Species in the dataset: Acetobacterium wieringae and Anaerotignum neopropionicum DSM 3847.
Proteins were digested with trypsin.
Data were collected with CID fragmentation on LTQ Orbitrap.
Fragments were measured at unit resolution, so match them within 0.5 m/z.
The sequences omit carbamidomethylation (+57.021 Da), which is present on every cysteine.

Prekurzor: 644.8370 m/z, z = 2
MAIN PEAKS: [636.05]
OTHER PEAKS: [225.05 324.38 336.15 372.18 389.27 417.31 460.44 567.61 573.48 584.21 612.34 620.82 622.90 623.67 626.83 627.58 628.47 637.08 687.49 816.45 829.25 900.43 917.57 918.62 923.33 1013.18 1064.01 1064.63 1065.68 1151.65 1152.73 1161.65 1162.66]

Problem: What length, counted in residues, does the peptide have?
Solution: Peptide length = 11 residues.

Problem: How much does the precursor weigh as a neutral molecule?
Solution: Taking the proton mass 1.00728 off the m/z and then multiplying by 2 gives 1287.659 Da.

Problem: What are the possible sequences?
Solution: HSFTENIALTR [99%]

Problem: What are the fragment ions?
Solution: 636.05 precursor-H2O^2+ | 1064.63 y9 | 1151.65 y10 | 917.57 y8 | 225.05 b2 | 687.49 y6 | 460.44 y4 | 816.45 y7 | 1065.68 y9 isotope | 1152.73 y10 isotope | 389.27 y3 | 918.62 y8 isotope

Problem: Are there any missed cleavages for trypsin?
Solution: The peptide contains none.

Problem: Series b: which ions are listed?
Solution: b2.

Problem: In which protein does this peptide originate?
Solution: Class II fructose-1,6-bisphosphate aldolase (fba_2, A0A1F2PFC1, Acetobacterium wieringae), residues 108 to 118 (not unique: other genes encoding it, 1).

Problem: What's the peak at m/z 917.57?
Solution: Ion: y8. m/z: 917.57. Corresponds to the last 8 residues (TENIALTR), charge 1+.